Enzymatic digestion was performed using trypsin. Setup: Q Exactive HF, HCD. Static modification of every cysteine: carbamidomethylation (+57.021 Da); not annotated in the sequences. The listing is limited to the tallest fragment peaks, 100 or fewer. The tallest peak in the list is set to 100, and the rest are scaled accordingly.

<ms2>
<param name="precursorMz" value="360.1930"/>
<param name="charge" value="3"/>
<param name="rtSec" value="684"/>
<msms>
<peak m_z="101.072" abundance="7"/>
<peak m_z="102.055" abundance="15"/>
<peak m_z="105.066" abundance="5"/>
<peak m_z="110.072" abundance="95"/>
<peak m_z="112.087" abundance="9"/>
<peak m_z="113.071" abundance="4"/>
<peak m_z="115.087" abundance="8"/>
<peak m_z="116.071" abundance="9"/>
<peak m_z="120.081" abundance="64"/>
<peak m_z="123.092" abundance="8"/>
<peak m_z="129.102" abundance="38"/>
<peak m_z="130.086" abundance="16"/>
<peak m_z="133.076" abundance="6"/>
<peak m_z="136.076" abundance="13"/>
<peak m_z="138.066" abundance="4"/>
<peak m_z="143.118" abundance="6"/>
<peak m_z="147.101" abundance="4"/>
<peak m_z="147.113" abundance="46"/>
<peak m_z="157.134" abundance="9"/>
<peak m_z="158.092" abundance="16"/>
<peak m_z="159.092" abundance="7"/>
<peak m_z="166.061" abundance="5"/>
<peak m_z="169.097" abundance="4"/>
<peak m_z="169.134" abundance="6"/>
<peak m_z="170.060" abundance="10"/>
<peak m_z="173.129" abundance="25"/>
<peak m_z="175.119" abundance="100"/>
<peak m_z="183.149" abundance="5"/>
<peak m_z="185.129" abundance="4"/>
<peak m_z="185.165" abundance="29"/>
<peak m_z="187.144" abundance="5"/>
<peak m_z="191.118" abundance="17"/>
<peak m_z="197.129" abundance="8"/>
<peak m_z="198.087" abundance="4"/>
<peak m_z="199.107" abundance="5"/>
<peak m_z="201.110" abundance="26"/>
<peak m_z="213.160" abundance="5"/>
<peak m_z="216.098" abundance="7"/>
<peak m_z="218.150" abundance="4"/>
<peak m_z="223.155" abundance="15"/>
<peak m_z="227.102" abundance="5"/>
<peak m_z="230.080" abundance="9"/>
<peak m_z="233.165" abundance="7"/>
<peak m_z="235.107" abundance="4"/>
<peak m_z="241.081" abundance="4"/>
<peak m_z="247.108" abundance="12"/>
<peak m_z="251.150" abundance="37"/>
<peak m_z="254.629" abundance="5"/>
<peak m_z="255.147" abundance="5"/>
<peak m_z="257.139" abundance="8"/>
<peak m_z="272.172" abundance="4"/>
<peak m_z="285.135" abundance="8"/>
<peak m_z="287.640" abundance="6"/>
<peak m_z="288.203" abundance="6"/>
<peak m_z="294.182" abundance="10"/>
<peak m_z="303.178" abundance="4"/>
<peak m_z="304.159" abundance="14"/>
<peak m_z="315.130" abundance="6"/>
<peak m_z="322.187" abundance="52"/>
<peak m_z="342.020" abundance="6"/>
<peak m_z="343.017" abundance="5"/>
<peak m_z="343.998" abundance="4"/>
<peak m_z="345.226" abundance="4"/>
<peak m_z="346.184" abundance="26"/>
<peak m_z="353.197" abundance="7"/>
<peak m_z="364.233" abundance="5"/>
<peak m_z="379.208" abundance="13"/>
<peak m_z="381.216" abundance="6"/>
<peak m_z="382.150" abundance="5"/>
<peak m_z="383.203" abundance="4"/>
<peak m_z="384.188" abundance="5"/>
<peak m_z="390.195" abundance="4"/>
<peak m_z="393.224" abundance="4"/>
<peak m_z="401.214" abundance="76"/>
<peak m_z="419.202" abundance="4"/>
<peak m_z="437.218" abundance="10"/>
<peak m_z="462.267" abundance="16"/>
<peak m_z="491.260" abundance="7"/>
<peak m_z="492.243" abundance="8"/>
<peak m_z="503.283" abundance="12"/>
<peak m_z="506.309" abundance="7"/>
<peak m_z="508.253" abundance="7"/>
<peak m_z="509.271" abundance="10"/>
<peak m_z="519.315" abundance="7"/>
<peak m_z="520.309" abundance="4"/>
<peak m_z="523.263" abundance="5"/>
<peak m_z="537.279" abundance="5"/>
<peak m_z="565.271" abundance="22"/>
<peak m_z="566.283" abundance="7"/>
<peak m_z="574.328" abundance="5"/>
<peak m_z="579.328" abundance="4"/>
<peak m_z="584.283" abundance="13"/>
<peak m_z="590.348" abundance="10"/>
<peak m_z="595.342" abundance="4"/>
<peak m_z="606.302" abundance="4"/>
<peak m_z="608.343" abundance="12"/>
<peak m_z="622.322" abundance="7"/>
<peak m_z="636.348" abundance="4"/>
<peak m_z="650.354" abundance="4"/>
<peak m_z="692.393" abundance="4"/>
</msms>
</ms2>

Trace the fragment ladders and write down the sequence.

Precursor m/z 360.1930 at 3+ works out to 1077.557 Da neutral mass.

The y ions, taken from the C-terminus, build up from water plus a proton (19.018):
y1 175.119: +156.101 = R
y2 304.159: +129.040 = E
y3 401.214: +97.055 = P
From the final y ion to the full peptide (MH+): 677.35 = a stretch that the mass alone does not identify

Starting from a proton (1.007), the b series reads from the N-terminus:
b2 251.150: +250.143 = a gap that fits H + L/I (order open)
b3 379.208: +128.058 = Q
b4 508.253: +129.045 = E
b5 565.271: +57.018 = G

Across the two ladders, b 565.271 to the complement of y 401.214: 113.09 = L/I

Combined: {250.143}QEGLPER. These steps give only the mass of each gap. L is written for L/I.

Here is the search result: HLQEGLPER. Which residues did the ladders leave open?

HL weighs 250.143, for the gap of 250.143.
Calculated mass 1077.557 Da; observed 1077.557 Da.

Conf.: 99%
Annotation: 175.119 y1 | 110.072 immonium H | 401.214 y3 | 251.150 b2 | 201.110 y3++ | 565.271 b5 | 158.092 y1-NH3 | 223.155 a2 | 102.055 immonium E | 304.159 y2 | 379.208 b3 | 112.087 immonium R-NH3 | 508.253 b4 | 101.072 immonium Q | 315.130 QEG internal | 254.629 b4++ | 384.188 y3-NH3 | 537.279 a5 | 383.203 y3-H2O